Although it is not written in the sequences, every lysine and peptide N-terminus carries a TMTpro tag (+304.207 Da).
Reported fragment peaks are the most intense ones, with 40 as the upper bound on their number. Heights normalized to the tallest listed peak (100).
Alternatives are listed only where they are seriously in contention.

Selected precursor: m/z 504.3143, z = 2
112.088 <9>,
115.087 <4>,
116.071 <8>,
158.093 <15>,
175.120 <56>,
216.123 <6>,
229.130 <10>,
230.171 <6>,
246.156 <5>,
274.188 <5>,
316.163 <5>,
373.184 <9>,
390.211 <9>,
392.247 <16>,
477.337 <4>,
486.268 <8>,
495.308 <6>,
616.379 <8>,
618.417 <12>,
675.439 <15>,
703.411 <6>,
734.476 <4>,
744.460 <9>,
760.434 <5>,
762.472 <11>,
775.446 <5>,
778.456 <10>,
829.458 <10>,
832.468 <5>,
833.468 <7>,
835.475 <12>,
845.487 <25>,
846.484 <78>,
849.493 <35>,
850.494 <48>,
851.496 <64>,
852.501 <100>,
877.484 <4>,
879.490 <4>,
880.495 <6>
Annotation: y1 +R 175.120, y2 +A 246.156, y4 +GS 390.211, y6 +II 616.379, b1 +S 392.247, b3 +II 618.417, b4 +G 675.439, b5 +S 762.472, y1-17 158.093, y2-17 229.130, y3-17 316.163, y4-17 373.184, y5-17 486.268, b5-18 744.460, a2 477.337, a5 734.476, precursor-18^2 495.308, imm(R-17) 112.088
Peptide matches:
* SIIGSAR | confident
Modified residues: only the fixed ones
Molecular formula: C37[13C]7H79N11[15N]2O13
Backbone bonds with an ion: 5 of 6
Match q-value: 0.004
Source protein: Large ribosomal subunit protein uL11m (Mrpl11, Q9CQF0)
Taxon: Mus musculus
Neutral mass: 1006.614 Da

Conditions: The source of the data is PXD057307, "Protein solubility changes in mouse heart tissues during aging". The sample analysed here came from Mus musculus. Experimental condition: material: heart tissue; fraction: 40. The protein sample was treated with trypsin for digestion. Instrument: Q Exactive HF, HCD.